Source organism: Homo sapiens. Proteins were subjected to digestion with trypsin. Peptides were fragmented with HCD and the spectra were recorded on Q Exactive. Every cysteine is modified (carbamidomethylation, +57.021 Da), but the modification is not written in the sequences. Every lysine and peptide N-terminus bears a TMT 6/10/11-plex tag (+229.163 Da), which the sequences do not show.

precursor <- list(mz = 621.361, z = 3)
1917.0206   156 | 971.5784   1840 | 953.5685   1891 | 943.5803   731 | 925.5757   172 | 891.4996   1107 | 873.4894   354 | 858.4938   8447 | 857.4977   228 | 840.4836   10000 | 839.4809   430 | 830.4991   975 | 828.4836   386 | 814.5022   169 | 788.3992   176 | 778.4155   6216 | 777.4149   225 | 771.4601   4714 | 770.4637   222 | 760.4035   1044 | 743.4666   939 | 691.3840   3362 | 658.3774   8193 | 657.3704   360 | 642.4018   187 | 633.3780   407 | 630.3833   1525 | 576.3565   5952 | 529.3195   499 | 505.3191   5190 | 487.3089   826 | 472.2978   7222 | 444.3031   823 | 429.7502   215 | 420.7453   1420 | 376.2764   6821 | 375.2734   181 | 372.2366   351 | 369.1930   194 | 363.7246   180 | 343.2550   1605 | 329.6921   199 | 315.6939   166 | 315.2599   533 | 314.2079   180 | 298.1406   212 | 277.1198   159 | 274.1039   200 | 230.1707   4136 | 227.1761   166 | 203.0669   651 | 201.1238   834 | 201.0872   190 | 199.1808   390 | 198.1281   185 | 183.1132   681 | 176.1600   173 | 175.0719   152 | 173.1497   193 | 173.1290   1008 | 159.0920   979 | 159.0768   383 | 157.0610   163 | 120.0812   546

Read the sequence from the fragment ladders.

Precursor at m/z 621.361 and 3+, hence neutral mass 1861.061 Da.

y series, C-terminal residue first, counted from water plus a proton (19.018):
y1 376.2764: +357.2586 = K(+229.16)
y2 505.3191: +129.0427 = E
y3 576.3565: +71.0374 = A
y4 691.3840: +115.0275 = D
y5 778.4155: +87.0315 = S
y6 891.4996: +113.0841 = L/I
From the last y ion to the whole peptide (MH+): 970.57 = residues left unassigned

Stepping through the b ions from the N-terminus, beginning from a proton (1.007):
b1 343.2550: +342.2477 = L/I with the terminal +229.16
b2 472.2978: +129.0428 = E
b3 658.3774: +186.0796 = W
b4 771.4601: +113.0827 = L/I
b5 858.4938: +87.0337 = S
b6 971.5784: +113.0846 = L/I

Peptide matched to the spectrum: LEWLSLLSDAEK, computed mass 1861.060 Da. Note that the steps do not separate L from I.

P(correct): 0.99
Assignments: 376.28: y1; 505.32: y2; 576.36: y3; 691.38: y4; 778.42: y5; 891.50: y6; 343.26: b1; 472.30: b2; 658.38: b3; 771.46: b4; 858.49: b5; 971.58: b6; 487.31: y2-H2O; 873.49: y6-H2O; 840.48: b5-H2O; 953.57: b6-H2O; 315.26: a1; 444.30: a2; 630.38: a3; 743.47: a4; 830.50: a5; 943.58: a6; 173.13: LS-CO internal; 175.07: SD-CO internal; 183.11: LS-H2O internal; 199.18: LL-CO internal; 201.09: AE internal; 201.12: LS internal; 203.07: SD internal; 227.18: LL internal; 274.10: SDA internal; 314.21: LSL internal; 159.09: imm W; 230.17: whole tag